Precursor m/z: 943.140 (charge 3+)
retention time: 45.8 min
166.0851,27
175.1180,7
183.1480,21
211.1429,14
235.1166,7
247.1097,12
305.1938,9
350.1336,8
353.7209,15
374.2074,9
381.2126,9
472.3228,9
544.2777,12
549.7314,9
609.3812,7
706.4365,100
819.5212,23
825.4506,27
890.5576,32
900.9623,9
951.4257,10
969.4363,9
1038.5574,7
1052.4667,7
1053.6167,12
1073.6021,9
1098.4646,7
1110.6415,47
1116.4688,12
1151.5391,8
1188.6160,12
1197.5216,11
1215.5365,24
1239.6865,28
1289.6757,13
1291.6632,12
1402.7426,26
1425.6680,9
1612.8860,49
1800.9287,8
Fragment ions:
- y1, 175.1180
- internal PI-28, 183.1480
- internal PI, 211.1429
- internal PH, 235.1166
- b2, 247.1097
- y5(2+), 305.1938
- internal YEG, 350.1336
- y6(2+), 353.7209
- internal PIY, 374.2074
- y4, 472.3228
- b11-18(2+), 549.7314
- y5, 609.3812
- y6, 706.4365
- y7, 819.5212
- y8, 890.5576
- b18(2+), 969.4363
- b11-64, 1052.4667
- y9, 1053.6167
- b11-18, 1098.4646
- y10, 1110.6415
- b11, 1116.4688
- b12-64, 1151.5391
- b12-18, 1197.5216
- b12, 1215.5365
- y11, 1239.6865
- y12, 1402.7426
- b14, 1425.6680
- y14, 1612.8860
Top hit: VM[+15.9949]DSGDGVTHTVPIYEGYALPHAILR, 0.99
Modified residues: oxidation on M2 | Elemental formula: C126H195N33O39S | Theoretical neutral mass: 2826.4011 Da | Matched intensity: 77% | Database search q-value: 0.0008 | Measured neutral mass: 2826.398 Da | Specificity: one end was not made by the enzyme

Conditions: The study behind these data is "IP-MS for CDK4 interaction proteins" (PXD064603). In terms of species, the sample is from Homo sapiens. Sample conditions: strain: HEK-293T; material: cells; genotype: Flag empty vector; treatment: anti-Flag immunoprecipitation; time: 48 h after transfection; extract: Flag M2-agarose pull-down, SDS-PAGE. The protease used was trypsin. The peptide ions were fragmented by HCD; the mass spectrometer was Orbitrap Fusion Lumos.